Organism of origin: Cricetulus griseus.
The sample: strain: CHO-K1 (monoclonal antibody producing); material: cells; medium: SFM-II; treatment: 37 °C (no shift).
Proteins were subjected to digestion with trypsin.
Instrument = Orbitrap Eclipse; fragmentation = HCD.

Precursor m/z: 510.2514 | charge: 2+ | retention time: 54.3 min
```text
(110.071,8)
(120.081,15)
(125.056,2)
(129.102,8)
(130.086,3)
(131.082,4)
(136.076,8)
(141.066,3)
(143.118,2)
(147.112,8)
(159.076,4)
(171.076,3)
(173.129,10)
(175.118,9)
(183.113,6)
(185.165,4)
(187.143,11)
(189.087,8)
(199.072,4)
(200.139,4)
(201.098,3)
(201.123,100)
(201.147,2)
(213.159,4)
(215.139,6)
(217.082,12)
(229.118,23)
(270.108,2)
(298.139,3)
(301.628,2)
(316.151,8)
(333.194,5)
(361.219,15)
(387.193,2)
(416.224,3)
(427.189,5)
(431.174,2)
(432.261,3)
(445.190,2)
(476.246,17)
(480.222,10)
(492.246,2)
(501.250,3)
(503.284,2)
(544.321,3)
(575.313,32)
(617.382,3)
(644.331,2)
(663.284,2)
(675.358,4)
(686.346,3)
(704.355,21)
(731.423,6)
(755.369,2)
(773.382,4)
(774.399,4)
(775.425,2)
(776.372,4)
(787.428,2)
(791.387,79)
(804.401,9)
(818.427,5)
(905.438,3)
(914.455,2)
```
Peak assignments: 175.118 y(1) | 361.219 y(3) | 476.246 y(4) | 575.313 y(5) | 704.355 y(6) | 791.387 y(7) | 229.118 b(2) | 316.151 b(3) | 445.190 b(4) | 686.346 y(6)-H2O | 773.382 y(7)-H2O | 387.193 y(7)-H2O^2+ | 298.139 b(3)-H2O | 201.123 a(2) | 501.250 p-H2O^2+ | 189.087 internal-SE-CO | 199.072 internal-SE-H2O | 217.082 internal-SE | 431.174 internal-SEVD
Assignment: DLSEVDSVR
Conf.: confident
Formula: C41H70N12O18
Monoisotopic mass: 1018.4931 Da
Mass error: -4.8 ppm
Matched intensity: 63%
Backbone bonds with an ion: 6 of 8
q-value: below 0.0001
Measured neutral mass: 1018.488 Da
Stretches of unproven order: D1-L2, S7-V8